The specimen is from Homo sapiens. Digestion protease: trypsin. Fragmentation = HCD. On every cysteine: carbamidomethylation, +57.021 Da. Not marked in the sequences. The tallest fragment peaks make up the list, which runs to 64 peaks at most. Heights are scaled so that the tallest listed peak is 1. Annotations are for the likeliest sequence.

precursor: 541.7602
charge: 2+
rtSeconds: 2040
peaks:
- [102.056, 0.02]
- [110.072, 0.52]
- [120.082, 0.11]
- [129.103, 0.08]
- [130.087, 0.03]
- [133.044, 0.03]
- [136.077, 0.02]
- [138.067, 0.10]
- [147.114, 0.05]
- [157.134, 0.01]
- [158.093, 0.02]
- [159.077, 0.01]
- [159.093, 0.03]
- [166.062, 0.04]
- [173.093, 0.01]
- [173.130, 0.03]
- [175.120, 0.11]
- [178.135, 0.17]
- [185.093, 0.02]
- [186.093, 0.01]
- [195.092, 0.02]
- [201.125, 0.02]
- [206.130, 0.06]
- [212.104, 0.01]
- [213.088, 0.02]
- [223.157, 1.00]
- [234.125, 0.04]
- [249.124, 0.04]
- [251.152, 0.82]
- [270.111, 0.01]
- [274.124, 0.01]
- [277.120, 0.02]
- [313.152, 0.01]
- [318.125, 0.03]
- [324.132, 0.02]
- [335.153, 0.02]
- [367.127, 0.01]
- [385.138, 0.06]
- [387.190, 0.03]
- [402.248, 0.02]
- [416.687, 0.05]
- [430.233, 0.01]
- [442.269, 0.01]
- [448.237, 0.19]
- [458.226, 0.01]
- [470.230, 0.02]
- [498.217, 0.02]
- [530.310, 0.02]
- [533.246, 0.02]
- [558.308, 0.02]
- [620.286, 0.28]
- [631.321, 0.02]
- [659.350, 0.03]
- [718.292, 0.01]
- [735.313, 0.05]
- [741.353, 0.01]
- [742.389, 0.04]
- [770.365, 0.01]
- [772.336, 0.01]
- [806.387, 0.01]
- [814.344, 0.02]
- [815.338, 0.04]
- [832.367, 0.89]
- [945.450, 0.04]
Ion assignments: imm. H = 110.072, imm. C(cam) = 133.044, y1-NH3+ = 158.093, y1+ = 175.120, internal PD-CO = 185.093, internal PD = 213.088, a2+ = 223.157, b2+ = 251.152, internal PDG = 270.111, internal IC = 274.124, y2-NH3+ = 318.125, y2+ = 335.153, internal PDGN(+0.98) = 385.138, y7++ = 416.687, y3+ = 448.237, precursor-NH3++ = 533.246, y5+ = 620.286, y6-NH3+ = 718.292, y6+ = 735.313, y7-NH3+ = 815.338, y7+ = 832.367, y8+ = 945.450
Likeliest peptide: HLPDGN(+0.98)ICR
Match confidence: confident
Precursor error: +7.7 ppm
Share of listed intensity explained: 77%
Backbone bonds with an ion: 7 of 8
Taxon: Homo sapiens